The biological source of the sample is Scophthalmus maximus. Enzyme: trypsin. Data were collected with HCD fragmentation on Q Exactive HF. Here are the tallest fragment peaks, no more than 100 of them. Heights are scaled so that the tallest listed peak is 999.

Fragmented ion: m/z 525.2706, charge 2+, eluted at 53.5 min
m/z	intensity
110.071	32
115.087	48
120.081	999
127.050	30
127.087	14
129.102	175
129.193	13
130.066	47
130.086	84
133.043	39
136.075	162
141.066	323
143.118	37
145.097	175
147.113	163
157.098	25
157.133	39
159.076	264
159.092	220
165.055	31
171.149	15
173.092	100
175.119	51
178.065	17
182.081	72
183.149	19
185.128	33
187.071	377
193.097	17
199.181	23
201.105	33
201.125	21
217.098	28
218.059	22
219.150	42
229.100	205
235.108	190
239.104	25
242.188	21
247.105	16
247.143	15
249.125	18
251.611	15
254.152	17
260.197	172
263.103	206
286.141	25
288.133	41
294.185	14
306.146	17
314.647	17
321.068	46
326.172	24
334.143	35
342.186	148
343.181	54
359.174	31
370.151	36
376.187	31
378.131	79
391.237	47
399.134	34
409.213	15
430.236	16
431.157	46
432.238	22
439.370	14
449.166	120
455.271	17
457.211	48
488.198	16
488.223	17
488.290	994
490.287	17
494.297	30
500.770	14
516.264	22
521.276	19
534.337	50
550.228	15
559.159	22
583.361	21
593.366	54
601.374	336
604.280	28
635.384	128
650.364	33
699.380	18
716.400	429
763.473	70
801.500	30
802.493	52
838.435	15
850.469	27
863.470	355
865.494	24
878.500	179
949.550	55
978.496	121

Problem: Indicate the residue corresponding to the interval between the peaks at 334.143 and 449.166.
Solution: The spacing of 115.023 matches aspartate (D), whose residue mass is 115.027.

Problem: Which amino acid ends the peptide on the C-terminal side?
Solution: Residue: lysine (K).

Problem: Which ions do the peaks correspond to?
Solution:
immonium F	120.081
y1-H2O	129.102
y1-NH3	130.086
y1	147.113
a2	159.076
b2	187.071
int PM-CO	201.105
int PM	229.100
int DF-CO	235.108
y2-H2O	242.188
y2	260.197
int DF	263.103
a3	306.146
int DIP	326.172
b3	334.143
int IPM	342.186
int FDI	376.187
int DFD	378.131
y3	391.237
b4-H2O	431.157
y7++	432.238
b4	449.166
int IPMI	455.271
int DIPM	457.211
y4	488.290
p-H2O++	516.264
y5	601.374
y6-NH3	699.380
y6	716.400
y7	863.470
y8	978.496

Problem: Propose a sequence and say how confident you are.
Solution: ADFDIPMIK 0.99

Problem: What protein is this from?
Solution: Apolipoprotein Bb, tandem duplicate 1 (apobb.1, A0A8D3B725), residues 3148 to 3156 (other genes whose proteins hold it: 1).

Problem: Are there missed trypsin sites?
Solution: No site was missed.

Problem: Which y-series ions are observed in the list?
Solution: y1, y2, y3, y4, y5, y6, y7 and y8.

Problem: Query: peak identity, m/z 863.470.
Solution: m/z 863.470 is identified as y7, representing the last 7 residues (FDIPMIK), charge 1+.